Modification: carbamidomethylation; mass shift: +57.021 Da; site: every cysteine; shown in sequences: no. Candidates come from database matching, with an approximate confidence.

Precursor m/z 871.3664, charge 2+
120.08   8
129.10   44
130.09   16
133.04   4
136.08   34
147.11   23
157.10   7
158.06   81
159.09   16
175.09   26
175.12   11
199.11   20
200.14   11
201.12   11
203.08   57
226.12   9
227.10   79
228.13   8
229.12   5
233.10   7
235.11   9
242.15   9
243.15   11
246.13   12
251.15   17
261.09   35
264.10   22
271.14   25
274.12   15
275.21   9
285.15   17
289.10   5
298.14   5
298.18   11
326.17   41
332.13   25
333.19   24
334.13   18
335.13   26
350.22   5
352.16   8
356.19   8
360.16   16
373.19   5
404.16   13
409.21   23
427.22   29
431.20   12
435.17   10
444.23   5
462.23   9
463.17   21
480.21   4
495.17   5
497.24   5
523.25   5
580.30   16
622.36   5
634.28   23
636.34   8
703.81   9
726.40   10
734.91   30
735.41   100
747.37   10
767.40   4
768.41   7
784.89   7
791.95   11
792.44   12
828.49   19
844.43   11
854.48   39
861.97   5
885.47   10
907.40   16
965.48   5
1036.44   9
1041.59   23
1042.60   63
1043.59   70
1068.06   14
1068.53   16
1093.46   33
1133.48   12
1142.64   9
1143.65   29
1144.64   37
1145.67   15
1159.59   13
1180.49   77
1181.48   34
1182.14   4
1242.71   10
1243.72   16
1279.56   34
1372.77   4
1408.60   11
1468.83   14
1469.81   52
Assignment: MAMEVSGECLGDEWK - high
Formula: C72H112N18O26S3; Error: +1.4 ppm; Matched intensity: 28%; Protein match: 40S ribosomal protein S6 (NEMVEDRAFT_v1g245093, A7SGC3); Residues: 32-46; Species: Nematostella vectensis; Measured neutral mass: 1740.718 Da
Identified fragments: 1180.49 [y10], 203.08 [b2], 129.10 [y1-H2O], 1279.56 [y11], 1093.46 [y9], 175.09 [a2], 332.13 [internal-AME], 333.19 [y2], 634.28 [y5], 147.11 [y1], 463.17 [b4], 334.13 [b3], 907.40 [y7], 159.09 [imm(W)], 360.16 [internal-MEV], 130.09 [y1-NH3], 431.20 [internal-AMEV], 1408.60 [y12], 747.37 [y6], 435.17 [a4], 462.23 [y3], 1036.44 [y8], 444.23 [y3-H2O], 133.04 [imm(C(cam))]

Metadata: The sample comes from Nematostella vectensis. The digesting enzyme was trypsin. Fragmentation: HCD; instrument: Q Exactive.